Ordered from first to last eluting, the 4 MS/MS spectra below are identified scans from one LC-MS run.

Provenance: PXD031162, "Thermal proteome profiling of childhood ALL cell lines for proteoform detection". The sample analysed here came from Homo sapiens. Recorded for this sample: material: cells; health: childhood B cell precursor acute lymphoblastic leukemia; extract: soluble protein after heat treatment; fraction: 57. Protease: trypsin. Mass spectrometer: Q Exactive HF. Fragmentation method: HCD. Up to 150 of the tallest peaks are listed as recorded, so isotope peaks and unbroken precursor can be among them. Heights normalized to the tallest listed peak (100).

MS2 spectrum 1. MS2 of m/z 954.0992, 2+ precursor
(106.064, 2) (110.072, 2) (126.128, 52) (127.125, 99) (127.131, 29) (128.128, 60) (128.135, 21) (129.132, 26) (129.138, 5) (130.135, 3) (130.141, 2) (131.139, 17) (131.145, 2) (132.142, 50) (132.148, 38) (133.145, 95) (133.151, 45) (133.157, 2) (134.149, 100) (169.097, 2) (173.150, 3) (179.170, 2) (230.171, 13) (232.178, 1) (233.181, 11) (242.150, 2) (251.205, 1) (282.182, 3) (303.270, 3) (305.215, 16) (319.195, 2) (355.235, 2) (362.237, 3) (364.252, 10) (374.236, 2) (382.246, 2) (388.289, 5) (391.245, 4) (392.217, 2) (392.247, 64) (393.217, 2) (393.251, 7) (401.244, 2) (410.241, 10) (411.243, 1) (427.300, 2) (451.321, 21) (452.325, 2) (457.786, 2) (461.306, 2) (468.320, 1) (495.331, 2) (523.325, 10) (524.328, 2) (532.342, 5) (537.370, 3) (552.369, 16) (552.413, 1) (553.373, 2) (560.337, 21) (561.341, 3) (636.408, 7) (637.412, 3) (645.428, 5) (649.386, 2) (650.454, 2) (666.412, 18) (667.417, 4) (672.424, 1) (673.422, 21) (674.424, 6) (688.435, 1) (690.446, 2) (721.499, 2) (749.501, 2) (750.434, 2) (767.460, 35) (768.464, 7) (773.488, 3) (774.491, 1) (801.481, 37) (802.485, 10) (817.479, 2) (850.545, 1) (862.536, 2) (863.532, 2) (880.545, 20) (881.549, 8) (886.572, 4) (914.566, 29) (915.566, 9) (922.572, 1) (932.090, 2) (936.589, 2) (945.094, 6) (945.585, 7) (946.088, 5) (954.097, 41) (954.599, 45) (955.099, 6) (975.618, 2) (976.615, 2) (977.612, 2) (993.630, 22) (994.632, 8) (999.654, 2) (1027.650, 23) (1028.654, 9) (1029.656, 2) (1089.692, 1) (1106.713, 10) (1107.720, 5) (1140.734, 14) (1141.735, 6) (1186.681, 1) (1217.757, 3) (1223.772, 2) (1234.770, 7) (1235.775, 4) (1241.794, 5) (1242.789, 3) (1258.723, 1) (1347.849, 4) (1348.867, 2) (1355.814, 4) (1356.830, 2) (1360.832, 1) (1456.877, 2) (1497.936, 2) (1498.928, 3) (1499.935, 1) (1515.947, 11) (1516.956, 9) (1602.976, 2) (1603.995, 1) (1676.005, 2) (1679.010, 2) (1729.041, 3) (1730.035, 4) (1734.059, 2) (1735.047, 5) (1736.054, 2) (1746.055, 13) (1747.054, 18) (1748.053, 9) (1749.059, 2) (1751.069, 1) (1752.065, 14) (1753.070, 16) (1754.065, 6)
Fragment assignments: y1 (451.32); y2 (552.37); y3 (666.41); y4 (767.46); y5 (880.55); y6 (993.63); y7 (1106.71); y8 (1234.77); y9 (1347.85); y11 (1515.95); b1 (392.25); b3 (560.34); b4 (673.42); b5 (801.48); b6 (914.57); b7 (1027.65); b8 (1140.73); b10 (1355.81); b11 (1456.88); y3-NH3 (649.39); y4-NH3 (750.43); y5-H2O (862.54); y6-H2O (975.62); y7-NH3 (1089.69); y11-H2O (1497.94); y11-NH3 (1498.93); b9-H2O (1223.77); a1 (364.25); a2 (461.31); a3 (532.34); a4 (645.43); a5 (773.49); a6 (886.57); a7 (999.65); parent-H2O++ (945.09); parent-NH3++ (945.59); parent++ (954.10); int(PA) (169.10); int(LQ) (242.15); int(PAL) (282.18); int(LQI) (355.24); int(PALQ) (410.24); int(LQIL) (468.32); int(PALQI) (523.33); int(PALQIL) (636.41); cleaved tag (305.22); reporter ion (126.13); reporter ion (127.13); reporter ion (127.13); reporter ion (128.13); reporter ion (128.14); reporter ion (129.13); reporter ion (129.14); reporter ion (130.14); reporter ion (130.14); reporter ion (131.14); reporter ion (131.15); reporter ion (132.14); reporter ion (132.15); reporter ion (133.15); reporter ion (133.15); reporter ion (133.16); reporter ion (134.15); b1 M+1 (393.25); int(PALQ) M+1 (411.24); y1 M+1 (452.33); int(PALQI) M+1 (524.33); y2 M+1 (553.37); b3 M+1 (561.34); int(PALQIL) M+1 (637.41); y3 M+1 (667.42); b4 M+1 (674.42); y4 M+1 (768.46); a5 M+1 (774.49); b5 M+1 (802.49); y5-H2O M+1 (863.53); y5 M+1 (881.55); b6 M+1 (915.57); parent-NH3++ M+1 (946.09); parent++ M+1 (954.60); parent++ M+2 (955.10); y6-H2O M+1 (976.62); y6-H2O M+2 (977.61); y6 M+1 (994.63); b7 M+1 (1028.65); b7 M+2 (1029.66); y7 M+1 (1107.72); b8 M+1 (1141.74); y8 M+1 (1235.78); y11-NH3 M+1 (1499.94); y11 M+1 (1516.96)
Best hit: [TMTpro]-SPALQILLTNTK[TMTpro]
Conf.: 0.99
Calculated mass: 1906.1748 Da; Bonds covered: 10 of 11; Order taken from the database: P2-A3

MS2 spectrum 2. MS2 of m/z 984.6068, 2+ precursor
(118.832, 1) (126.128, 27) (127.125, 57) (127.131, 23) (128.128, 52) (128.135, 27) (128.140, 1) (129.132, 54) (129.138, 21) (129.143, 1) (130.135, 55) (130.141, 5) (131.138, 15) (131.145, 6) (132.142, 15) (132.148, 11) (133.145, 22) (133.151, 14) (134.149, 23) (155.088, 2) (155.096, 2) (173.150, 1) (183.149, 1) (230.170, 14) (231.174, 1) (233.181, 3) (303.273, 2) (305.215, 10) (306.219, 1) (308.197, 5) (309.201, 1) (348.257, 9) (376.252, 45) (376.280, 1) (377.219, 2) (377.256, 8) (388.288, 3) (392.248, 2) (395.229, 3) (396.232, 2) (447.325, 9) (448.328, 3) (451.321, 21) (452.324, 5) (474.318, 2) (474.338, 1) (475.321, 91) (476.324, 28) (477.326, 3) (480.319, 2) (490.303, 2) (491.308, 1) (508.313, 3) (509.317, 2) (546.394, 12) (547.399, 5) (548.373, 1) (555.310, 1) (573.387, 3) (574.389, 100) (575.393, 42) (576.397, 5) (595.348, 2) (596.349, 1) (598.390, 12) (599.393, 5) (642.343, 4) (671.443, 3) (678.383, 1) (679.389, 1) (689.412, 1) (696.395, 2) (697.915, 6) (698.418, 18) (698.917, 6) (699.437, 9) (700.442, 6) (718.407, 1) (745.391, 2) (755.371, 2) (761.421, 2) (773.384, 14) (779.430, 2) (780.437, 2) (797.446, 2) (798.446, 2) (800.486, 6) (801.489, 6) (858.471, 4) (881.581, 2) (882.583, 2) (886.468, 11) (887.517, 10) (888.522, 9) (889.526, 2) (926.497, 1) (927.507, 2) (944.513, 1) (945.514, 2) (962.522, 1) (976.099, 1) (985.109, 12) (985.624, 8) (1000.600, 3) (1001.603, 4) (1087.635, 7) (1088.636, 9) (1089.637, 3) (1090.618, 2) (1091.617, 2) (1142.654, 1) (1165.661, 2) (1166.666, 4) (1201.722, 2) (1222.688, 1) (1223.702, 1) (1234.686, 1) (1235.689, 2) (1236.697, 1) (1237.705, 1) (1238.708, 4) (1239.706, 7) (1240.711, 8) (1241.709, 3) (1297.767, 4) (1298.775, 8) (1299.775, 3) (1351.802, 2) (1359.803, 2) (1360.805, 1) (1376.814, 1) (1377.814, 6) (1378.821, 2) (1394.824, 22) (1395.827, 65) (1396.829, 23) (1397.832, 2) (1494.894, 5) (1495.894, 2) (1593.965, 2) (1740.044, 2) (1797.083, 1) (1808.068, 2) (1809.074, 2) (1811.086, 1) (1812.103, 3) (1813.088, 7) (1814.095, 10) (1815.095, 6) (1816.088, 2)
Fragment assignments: y1 (451.32); y2 (598.39); y3 (699.44); y4 (800.49); y5 (887.52); y6 (1000.60); y7 (1087.64); y9 (1297.77); y10 (1394.82); y10++ (697.92); b1 (376.25); b2 (475.32); b3 (574.39); b4 (671.44); b6 (881.58); y10-H2O (1376.81); a1 (348.26); a2 (447.33); a3 (546.39); parent-NH3++ (976.10); int(PPI) (308.20); int(PPIS) (395.23); int(PPISL) (508.31); int(PPISLS) (595.35); cleaved tag (305.22); reporter ion (126.13); reporter ion (127.13); reporter ion (127.13); reporter ion (128.13); reporter ion (128.14); reporter ion (128.14); reporter ion (129.13); reporter ion (129.14); reporter ion (129.14); reporter ion (130.14); reporter ion (130.14); reporter ion (131.14); reporter ion (131.15); reporter ion (132.14); reporter ion (132.15); reporter ion (133.15); reporter ion (133.15); reporter ion (134.15); cleaved tag M+1 (306.22); int(PPI) M+1 (309.20); b1 M+1 (377.26); int(PPIS) M+1 (396.23); a2 M+1 (448.33); y1 M+1 (452.32); b2 M+1 (476.32); b2 M+2 (477.33); int(PPISL) M+1 (509.32); a3 M+1 (547.40); b3 M+1 (575.39); b3 M+2 (576.40); int(PPISLS) M+1 (596.35); y2 M+1 (599.39); y3 M+1 (700.44); y4 M+1 (801.49); y5 M+1 (888.52); y5 M+2 (889.53); y7 M+1 (1088.64); y7 M+2 (1089.64)
Best hit: [TMTpro]-AVVPPISLSTTFK[TMTpro]
Conf.: 0.99
Calculated mass: 1967.1952 Da; Bonds covered: 11 of 12; Order taken from the database: P5-I6

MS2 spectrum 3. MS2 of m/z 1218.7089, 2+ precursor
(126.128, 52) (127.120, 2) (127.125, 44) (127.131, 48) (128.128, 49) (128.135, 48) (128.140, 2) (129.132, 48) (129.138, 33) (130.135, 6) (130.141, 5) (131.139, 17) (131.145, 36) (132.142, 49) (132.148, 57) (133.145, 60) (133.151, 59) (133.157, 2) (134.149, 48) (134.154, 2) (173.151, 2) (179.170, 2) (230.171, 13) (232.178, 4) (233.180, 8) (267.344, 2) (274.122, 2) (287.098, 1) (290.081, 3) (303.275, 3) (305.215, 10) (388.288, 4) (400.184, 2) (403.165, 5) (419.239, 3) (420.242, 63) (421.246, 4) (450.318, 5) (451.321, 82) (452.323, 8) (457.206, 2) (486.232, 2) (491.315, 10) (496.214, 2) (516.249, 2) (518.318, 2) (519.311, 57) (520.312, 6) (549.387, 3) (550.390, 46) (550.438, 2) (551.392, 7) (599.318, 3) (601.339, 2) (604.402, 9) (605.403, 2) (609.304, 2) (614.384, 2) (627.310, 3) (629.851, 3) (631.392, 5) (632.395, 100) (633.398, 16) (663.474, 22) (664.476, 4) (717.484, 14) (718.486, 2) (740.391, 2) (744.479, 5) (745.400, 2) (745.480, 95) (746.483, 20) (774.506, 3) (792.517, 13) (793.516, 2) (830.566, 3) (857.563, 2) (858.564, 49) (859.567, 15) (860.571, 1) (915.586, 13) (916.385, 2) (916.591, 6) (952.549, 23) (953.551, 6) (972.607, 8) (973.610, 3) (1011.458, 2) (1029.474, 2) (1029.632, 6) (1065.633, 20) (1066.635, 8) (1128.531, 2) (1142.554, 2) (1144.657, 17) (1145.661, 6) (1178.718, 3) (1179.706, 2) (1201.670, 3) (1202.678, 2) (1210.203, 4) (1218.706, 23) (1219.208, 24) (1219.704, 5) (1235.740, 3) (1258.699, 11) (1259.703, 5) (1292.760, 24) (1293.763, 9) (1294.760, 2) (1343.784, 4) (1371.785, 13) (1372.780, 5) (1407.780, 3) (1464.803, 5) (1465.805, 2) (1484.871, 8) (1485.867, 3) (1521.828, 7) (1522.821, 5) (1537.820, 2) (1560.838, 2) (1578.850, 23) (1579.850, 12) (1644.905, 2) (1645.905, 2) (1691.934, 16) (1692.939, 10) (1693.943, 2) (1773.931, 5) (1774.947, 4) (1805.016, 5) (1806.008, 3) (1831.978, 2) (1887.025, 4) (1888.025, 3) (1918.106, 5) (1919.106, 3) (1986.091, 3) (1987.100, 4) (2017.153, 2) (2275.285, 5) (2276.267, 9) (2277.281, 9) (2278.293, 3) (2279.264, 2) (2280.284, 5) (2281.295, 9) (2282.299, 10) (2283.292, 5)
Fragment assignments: y1 (451.32); y2 (550.39); y3 (663.47); y4 (792.52); y5 (952.55); y6 (1065.63); y7 (1178.72); y8 (1235.74); y9 (1292.76); y10 (1407.78); y11 (1464.80); y12 (1521.83); y13 (1578.85); y14 (1691.93); y15 (1805.02); y16 (1918.11); b1 (420.24); b2 (519.31); b3 (632.40); b4 (745.48); b5 (858.56); b6 (915.59); b7 (972.61); b8 (1029.63); b9 (1144.66); b10 (1201.67); b11 (1258.70); b12 (1371.79); b13 (1484.87); b14 (1644.91); b15 (1773.93); b16 (1887.03); b17 (1986.09); y4-H2O (774.51); y13-H2O (1560.84); b3-H2O (614.38); a2 (491.32); a3 (604.40); a4 (717.48); a5 (830.57); a12 (1343.78); parent-NH3++ (1210.20); parent++ (1218.71); int(LC[Carbamidomethyl]) (274.12); int(GGGD) (287.10); int(C[Carbamidomethyl]E) (290.08); int(LC[Carbamidomethyl]E) (403.17); int(ILC[Carbamidomethyl]E) (516.25); cleaved tag (305.22); reporter ion (126.13); reporter ion (127.12); reporter ion (127.13); reporter ion (127.13); reporter ion (128.13); reporter ion (128.14); reporter ion (128.14); reporter ion (129.13); reporter ion (129.14); reporter ion (130.14); reporter ion (130.14); reporter ion (131.14); reporter ion (131.15); reporter ion (132.14); reporter ion (132.15); reporter ion (133.15); reporter ion (133.15); reporter ion (133.16); reporter ion (134.15); reporter ion (134.15); b1 M+1 (421.25); y1 M+1 (452.32); b2 M+1 (520.31); y2 M+1 (551.39); a3 M+1 (605.40); b3 M+1 (633.40); y3 M+1 (664.48); a4 M+1 (718.49); b4 M+1 (746.48); y4 M+1 (793.52); b5 M+1 (859.57); b5 M+2 (860.57); b6 M+1 (916.59); y5 M+1 (953.55); b7 M+1 (973.61); y6 M+1 (1066.64); b9 M+1 (1145.66); b10 M+1 (1202.68); parent++ M+1 (1219.21); parent++ M+2 (1219.70); b11 M+1 (1259.70); y9 M+1 (1293.76); y9 M+2 (1294.76); b12 M+1 (1372.78); y11 M+1 (1465.81); b13 M+1 (1485.87); y12 M+1 (1522.82); y13 M+1 (1579.85); b14 M+1 (1645.91); y14 M+1 (1692.94); y14 M+2 (1693.94); b15 M+1 (1774.95); y15 M+1 (1806.01); b16 M+1 (1888.03); y16 M+1 (1919.11); b17 M+1 (1987.10)
Best hit: [TMTpro]-DVLILGGGDGGILC[Carbamidomethyl]EIVK[TMTpro]
Conf.: 0.99
Calculated mass: 2435.3955 Da; Bonds covered: 17 of 17; Order taken from the database: none

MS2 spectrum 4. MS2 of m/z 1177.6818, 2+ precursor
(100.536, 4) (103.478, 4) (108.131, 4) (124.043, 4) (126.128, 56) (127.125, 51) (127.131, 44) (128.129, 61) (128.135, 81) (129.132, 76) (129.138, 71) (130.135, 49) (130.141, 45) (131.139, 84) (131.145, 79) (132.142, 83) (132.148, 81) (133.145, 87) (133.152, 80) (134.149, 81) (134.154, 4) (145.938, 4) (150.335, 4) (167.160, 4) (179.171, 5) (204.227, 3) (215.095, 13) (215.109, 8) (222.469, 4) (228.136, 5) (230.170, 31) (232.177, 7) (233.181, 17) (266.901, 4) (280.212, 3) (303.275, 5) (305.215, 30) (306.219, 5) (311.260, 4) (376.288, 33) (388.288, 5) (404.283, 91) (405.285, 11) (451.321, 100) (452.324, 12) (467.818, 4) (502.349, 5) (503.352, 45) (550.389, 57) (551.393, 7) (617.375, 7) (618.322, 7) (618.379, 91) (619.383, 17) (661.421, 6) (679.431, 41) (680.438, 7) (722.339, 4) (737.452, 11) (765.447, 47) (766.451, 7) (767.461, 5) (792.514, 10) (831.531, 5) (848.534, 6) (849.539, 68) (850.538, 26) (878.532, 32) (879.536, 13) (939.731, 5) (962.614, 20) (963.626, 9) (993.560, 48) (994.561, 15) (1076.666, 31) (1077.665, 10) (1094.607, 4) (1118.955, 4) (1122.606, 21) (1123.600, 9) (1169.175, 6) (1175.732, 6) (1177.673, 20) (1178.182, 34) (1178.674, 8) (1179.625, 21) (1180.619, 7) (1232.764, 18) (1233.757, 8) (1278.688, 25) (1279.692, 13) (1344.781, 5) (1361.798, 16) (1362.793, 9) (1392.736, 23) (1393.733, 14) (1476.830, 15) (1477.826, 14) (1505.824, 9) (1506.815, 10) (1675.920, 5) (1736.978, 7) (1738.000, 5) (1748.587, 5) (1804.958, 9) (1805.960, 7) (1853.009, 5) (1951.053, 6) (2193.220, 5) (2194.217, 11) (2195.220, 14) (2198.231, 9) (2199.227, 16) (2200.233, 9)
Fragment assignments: y1 (451.32); y2 (550.39); y3 (679.43); y4 (792.51); y5 (849.54); y6 (962.61); y7 (1076.67); y8 (1175.73); y9 (1232.76); y10 (1361.80); y11 (1476.83); y13 (1736.98); b1 (404.28); b2 (503.35); b3 (618.38); b4 (765.45); b5 (878.53); b6 (993.56); b7 (1122.61); b8 (1179.63); b9 (1278.69); b10 (1392.74); b11 (1505.82); b13 (1675.92); b14 (1804.96); y3-H2O (661.42); y5-H2O (831.53); y10-NH3 (1344.78); a1 (376.29); a4 (737.45); a5 (850.54); a7 (1094.61); a11 (1477.83); parent-NH3++ (1169.18); parent++ (1177.67); int(NI) (228.14); cleaved tag (305.22); reporter ion (126.13); reporter ion (127.13); reporter ion (127.13); reporter ion (128.13); reporter ion (128.14); reporter ion (129.13); reporter ion (129.14); reporter ion (130.14); reporter ion (130.14); reporter ion (131.14); reporter ion (131.15); reporter ion (132.14); reporter ion (132.15); reporter ion (133.15); reporter ion (133.15); reporter ion (134.15); reporter ion (134.15); cleaved tag M+1 (306.22); b1 M+1 (405.29); y1 M+1 (452.32); y2 M+1 (551.39); b3 M+1 (619.38); y3 M+1 (680.44); b4 M+1 (766.45); b4 M+2 (767.46); b5 M+1 (879.54); y6 M+1 (963.63); b6 M+1 (994.56); y7 M+1 (1077.67); b7 M+1 (1123.60); parent++ M+1 (1178.18); parent++ M+2 (1178.67); b8 M+1 (1180.62); y9 M+1 (1233.76); b9 M+1 (1279.69); y10 M+1 (1362.79); b10 M+1 (1393.73); b11 M+1 (1506.82); b14 M+1 (1805.96)
Best hit: [TMTpro]-VVDFIDEGVNIGLEVK[TMTpro]
Conf.: 0.99
Calculated mass: 2353.3390 Da; Bonds covered: 15 of 15; Order taken from the database: none